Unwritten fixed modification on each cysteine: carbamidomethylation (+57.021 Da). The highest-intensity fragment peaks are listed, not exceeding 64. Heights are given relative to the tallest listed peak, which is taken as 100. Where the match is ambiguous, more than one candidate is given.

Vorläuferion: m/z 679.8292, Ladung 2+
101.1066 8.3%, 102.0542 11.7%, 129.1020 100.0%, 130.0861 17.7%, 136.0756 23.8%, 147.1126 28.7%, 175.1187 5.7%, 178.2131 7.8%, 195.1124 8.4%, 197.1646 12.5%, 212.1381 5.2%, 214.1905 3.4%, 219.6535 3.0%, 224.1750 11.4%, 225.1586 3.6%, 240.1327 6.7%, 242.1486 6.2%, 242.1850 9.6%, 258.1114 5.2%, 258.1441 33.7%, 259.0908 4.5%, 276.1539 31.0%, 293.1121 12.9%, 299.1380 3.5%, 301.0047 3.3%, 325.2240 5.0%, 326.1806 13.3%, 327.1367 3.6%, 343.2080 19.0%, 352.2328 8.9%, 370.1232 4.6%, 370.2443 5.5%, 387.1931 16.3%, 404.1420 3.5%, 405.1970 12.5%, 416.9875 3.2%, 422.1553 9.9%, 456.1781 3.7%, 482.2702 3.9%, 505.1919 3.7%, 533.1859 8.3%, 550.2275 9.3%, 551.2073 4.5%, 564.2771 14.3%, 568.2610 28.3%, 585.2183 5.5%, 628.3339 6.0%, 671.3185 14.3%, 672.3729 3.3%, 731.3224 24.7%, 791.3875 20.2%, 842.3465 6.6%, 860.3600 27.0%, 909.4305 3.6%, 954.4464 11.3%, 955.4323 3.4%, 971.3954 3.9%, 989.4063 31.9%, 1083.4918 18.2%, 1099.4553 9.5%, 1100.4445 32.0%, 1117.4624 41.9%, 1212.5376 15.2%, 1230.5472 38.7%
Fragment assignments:
101.1066 → a1
102.0542 → imm E
129.1020 → y1-H2O
130.0861 → y1-NH3
136.0756 → imm Y
147.1126 → y1
214.1905 → a2
224.1750 → b2-H2O
225.1586 → b2-NH3
242.1486 → internal LQ
242.1850 → b2
258.1441 → y2-H2O
259.0908 → internal EE
276.1539 → y2
293.1121 → internal EY
352.2328 → b3-H2O
370.2443 → b3
404.1420 → internal EEY-H2O
405.1970 → y3
422.1553 → internal EEY
456.1781 → internal EYY
550.2275 → y8-H2O++
568.2610 → y4
585.2183 → internal EEYY
628.3339 → b5
671.3185 → p-NH3++
731.3224 → y5
791.3875 → b6
842.3465 → y6-H2O
860.3600 → y6
954.4464 → b7
971.3954 → y7-H2O
989.4063 → y7
1083.4918 → b8
1099.4553 → y8-H2O
1100.4445 → y8-NH3
1117.4624 → y8
1212.5376 → b9
1230.5472 → y9
Ranking:
- KLQEEYYEEK: 0.99
Mods: none
Chemical formula: C61H91N13O22
Error: +2.7 ppm
Share of listed intensity explained: 80%
Bond coverage: 9 of 9
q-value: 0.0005
Precursor neutral mass: 1357.644 Da
Stretches of unproven order: none

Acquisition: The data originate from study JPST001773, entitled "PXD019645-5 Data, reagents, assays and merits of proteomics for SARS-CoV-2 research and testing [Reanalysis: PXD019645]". Deep-scale proteomes of cell line models used in SARS-CoV-2 research (Calu-3, Caco-2, ACE2-transfected A549, Vero E6) and proteome changes upon viral infection of Vero E6 cells, reanalysed here. Protease: trypsin. Source instrument: Orbitrap Fusion Lumos.